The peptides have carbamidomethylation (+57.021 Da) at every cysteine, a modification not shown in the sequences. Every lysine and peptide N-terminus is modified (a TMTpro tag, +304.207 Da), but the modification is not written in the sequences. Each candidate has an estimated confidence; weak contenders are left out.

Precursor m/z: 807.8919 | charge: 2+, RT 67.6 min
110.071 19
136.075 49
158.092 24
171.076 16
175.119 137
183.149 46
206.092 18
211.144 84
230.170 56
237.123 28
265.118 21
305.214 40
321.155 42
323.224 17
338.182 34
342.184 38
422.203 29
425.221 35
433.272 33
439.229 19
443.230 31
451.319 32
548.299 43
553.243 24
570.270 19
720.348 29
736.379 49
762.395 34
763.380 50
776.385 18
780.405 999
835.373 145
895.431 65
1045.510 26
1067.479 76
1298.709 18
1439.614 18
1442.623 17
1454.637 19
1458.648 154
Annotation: 175.12: y1; 338.18: y2; 439.23: y3; 570.27: y4; 342.18: y5 2+; 780.41: y6; 895.43: y7; 1067.48: y9; 433.27: b1; 548.30: b2; 720.35: b4; 835.37: b5; 1045.51: b7; 158.09: y1-NH3; 321.16: y2-NH3; 422.20: y3-NH3; 553.24: y4-NH3; 762.40: y6-H2O; 763.38: y6-NH3; 183.15: internal-PL-CO; 211.14: internal-PL; 237.12: internal-TY-CO; 265.12: internal-TY; 443.23: internal-PLMT; 136.08: immonium Y; 305.21: tag ion
Interpretation: QN[Deamidated]GDDPLMTYR
P(correct): 99%
Formula: C62[13C]7H108N16[15N]2O24S | Error: +0.8 ppm | Backbone bonds with an ion: 9 of 10 | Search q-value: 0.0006 | Species: Mus musculus | Residues whose order the peaks leave open: G3-D4

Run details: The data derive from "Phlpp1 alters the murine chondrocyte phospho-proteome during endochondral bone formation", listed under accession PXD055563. Sample species: Mus musculus. Digestion was done with trypsin. The instrument in this experiment was Orbitrap Fusion Lumos.